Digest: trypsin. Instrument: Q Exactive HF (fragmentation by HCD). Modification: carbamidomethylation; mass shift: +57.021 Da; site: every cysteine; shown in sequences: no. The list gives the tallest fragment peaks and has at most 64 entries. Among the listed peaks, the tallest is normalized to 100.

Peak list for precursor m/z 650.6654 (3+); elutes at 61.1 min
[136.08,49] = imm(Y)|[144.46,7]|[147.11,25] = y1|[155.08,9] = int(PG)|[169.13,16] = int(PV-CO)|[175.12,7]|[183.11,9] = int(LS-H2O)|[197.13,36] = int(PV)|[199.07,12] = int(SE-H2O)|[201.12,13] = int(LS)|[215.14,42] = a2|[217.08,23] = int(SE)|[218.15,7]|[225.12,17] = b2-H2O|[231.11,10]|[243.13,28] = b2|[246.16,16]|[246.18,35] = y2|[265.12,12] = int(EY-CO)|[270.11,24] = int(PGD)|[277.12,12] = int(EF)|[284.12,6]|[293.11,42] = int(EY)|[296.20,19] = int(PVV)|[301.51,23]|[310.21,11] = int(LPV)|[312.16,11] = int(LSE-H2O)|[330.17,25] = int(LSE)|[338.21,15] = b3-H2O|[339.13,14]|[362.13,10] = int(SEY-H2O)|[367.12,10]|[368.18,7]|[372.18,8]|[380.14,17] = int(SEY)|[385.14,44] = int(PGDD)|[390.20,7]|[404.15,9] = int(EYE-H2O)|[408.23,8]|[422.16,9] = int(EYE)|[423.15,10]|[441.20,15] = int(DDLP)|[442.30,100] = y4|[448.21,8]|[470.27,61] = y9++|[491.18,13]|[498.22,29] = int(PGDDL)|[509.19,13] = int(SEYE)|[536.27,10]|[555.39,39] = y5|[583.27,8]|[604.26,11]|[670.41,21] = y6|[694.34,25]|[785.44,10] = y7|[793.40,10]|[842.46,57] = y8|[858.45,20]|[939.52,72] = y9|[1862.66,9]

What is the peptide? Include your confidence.
ELLSEYEFPGDDLPVVK
Match confidence: 99%
Competing matches: n/a

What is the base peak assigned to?
The ion y4 gives the peak at m/z 442.30; it corresponds to the last 4 residues (PVVK), charge 1+.

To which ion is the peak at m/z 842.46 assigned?
Ion y8 is the peak at m/z 842.46: the last 8 residues (GDDLPVVK), charge 1+.